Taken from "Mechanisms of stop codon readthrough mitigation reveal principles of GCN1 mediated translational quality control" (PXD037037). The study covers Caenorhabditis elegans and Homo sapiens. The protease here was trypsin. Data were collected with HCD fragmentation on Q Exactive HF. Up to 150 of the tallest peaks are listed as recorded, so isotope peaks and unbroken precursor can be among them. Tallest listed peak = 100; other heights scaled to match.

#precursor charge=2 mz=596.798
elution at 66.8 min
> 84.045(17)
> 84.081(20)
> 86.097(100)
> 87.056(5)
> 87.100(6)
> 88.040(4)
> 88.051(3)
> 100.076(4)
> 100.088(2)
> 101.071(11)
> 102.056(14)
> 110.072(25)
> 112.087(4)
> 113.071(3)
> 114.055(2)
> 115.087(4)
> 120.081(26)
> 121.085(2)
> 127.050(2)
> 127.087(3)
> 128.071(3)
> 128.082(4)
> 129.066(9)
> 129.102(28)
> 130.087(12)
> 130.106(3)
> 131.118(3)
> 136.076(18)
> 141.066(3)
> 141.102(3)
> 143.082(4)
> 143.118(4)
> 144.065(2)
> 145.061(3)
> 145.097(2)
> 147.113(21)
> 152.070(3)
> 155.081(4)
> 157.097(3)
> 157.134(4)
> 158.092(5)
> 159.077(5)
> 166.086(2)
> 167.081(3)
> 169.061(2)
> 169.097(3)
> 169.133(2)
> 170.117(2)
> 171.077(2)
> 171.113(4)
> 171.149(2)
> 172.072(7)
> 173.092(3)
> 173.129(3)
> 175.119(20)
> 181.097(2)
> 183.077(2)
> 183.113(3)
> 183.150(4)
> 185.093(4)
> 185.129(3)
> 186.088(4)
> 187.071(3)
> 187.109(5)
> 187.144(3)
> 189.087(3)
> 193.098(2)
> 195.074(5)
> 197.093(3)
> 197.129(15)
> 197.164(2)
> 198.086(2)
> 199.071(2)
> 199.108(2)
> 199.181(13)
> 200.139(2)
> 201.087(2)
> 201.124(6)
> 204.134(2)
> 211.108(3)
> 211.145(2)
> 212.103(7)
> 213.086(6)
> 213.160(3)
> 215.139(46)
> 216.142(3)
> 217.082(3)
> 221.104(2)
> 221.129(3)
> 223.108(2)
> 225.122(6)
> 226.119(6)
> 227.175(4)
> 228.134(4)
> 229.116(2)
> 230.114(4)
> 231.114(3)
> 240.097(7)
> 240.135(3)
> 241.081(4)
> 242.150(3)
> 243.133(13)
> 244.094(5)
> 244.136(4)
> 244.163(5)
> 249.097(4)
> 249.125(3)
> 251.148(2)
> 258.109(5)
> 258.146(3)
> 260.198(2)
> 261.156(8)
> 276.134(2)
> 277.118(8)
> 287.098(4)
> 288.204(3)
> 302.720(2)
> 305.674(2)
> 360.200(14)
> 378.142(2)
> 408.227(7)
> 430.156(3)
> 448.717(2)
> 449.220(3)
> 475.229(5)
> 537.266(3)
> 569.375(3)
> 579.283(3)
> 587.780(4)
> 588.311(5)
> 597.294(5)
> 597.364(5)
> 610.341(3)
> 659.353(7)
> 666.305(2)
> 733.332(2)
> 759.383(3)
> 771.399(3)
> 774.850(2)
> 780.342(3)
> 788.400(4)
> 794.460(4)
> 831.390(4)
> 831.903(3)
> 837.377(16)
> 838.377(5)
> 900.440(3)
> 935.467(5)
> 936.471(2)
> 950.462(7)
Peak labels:
147.113 → y1
261.156 → y2
408.227 → y3
537.266 → y4
666.305 → y5
780.342 → y6
837.377 → y7
950.462 → y8
243.133 → b2
129.102 → y1-H2O
130.087 → y1-NH3
225.122 → b2-H2O
102.056 → a1
215.139 → a2
587.780 → precursor-H2O++
430.156 → int. GNEE
84.045 → Imm-E-H2O
84.081 → Imm-K-NH3
86.097 → Imm-L/I
87.056 → Imm-N
120.081 → Imm-F
87.100 → Imm-L/I iso1
121.085 → Imm-F iso1
130.106 → y1-H2O iso1
216.142 → a2 iso1
244.136 → b2 iso1
838.377 → y7 iso1
First choice: EIIGNEEFNK, probability 99%
Formula: C52H81N13O19
Theoretical neutral mass: 1191.5772 Da
Matched intensity: 43%
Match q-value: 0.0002
Protein match: glucuronosyltransferase (ugt-1, Q17403)
Residues: 433-442
Protein's organism: Caenorhabditis elegans
Measured neutral mass: 1191.581 Da
Order not shown by the fragments: E1-I2